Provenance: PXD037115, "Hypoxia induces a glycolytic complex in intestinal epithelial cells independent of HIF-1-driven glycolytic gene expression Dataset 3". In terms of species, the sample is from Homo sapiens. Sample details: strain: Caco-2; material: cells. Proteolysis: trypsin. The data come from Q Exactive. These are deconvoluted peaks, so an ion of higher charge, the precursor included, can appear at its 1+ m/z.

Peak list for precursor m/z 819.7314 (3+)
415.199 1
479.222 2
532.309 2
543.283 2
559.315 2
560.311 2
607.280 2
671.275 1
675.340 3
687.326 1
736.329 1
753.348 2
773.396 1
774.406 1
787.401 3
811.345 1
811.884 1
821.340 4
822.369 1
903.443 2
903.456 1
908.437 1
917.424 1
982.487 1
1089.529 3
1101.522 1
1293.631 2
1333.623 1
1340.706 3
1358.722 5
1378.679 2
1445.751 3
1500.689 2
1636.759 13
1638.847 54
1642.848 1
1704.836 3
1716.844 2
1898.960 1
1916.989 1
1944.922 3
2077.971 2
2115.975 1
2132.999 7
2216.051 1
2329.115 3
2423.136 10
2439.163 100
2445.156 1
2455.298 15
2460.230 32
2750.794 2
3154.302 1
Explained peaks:
560.311,y4
675.340,y5 +D
774.406,y6 +V
903.456,y7 +E
1089.529,y8 +W
787.401,y12++
1704.836,y13 +M
2132.999,y17
2329.115,y19 +PV
753.348,b7
543.283,y4-NH3
908.437,y14-H2O++
1944.922,y15-NH3
2115.975,y17-NH3
479.222,b5-NH3
607.280,b6-NH3
736.329,b7-NH3
Best hit: QPVGNQEMENLKWEVDQKER
How sure: good
Alternative assignments: none in contention
Molecular formula: C104H165N31O36S; Calculated mass: 2456.1754 Da; Cleavages seen: 9 of 19; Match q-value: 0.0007; Source protein: Golgin subfamily A member 3 (GOLGA3, Q08378); Taxon: Homo sapiens; Observed mass: 2456.172 Da; Order not shown by the fragments: P2-V3, G4-E7, E9-K12, Q17-R20